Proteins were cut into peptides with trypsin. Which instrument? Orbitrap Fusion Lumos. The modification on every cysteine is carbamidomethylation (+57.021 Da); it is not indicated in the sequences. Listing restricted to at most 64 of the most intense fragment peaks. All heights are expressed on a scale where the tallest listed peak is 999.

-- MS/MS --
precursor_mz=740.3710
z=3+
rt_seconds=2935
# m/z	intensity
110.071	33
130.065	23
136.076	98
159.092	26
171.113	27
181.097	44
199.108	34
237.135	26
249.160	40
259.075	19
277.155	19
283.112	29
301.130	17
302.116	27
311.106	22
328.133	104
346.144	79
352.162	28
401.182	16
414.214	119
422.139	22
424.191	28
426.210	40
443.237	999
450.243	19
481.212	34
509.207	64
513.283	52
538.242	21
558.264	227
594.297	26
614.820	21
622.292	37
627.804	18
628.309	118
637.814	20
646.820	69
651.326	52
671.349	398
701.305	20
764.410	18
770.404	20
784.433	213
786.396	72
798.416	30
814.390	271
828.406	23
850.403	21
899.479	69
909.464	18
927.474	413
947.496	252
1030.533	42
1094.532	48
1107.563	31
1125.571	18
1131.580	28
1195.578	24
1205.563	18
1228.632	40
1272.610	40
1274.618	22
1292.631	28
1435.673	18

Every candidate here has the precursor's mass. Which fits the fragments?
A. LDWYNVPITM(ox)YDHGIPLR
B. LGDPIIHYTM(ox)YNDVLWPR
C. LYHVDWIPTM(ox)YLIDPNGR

C, which is LYHVDWIPTM(ox)YLIDPNGR. Count the b and y ions that match: 1 for A, 3 for B and 18 for C.

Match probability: 99%
Fragment assignments: 443.237 y4, 927.474 b7, 671.349 y6, 814.390 b6, 947.496 y8, 558.264 y5, 784.433 y7, 414.214 b3, 628.309 b5, 328.133 int. PTM(ox)-H2O, 136.076 immonium Y, 346.144 int. PTM(ox), 786.396 a6, 646.820 y11²⁺, 899.479 a7, 509.207 int. PTM(ox)Y, 513.283 b4, 1094.532 y9, 181.097 int. PT-H2O, 1030.533 y9-CH4SO, 1272.610 b10, 426.210 y4-NH3, 249.160 a2, 1228.632 y11-CH4SO, 622.292 int. PTM(ox)YL, 199.108 int. PT, 110.071 immonium H, 1107.563 b9-H2O, 283.112 int. M(ox)Y-CO, 1131.580 y10-CH4SO, 352.162 int. HVD, 1292.631 y11, 424.191 int. M(ox)YL, 302.116 int. DW, 171.113 int. PT-CO, 159.092 immonium W, 237.135 int. HV, 1195.578 y10, 1274.618 y11-H2O, 311.106 int. M(ox)Y, 614.820 y11-CH4SO²⁺, 538.242 int. HVDW, 637.814 y11-H2O²⁺, 277.155 b2, 627.804 b10-H2O²⁺, 1125.571 b9, 1435.673 b11, 909.464 b7-H2O, 301.130 int. YH, 401.182 int. VDW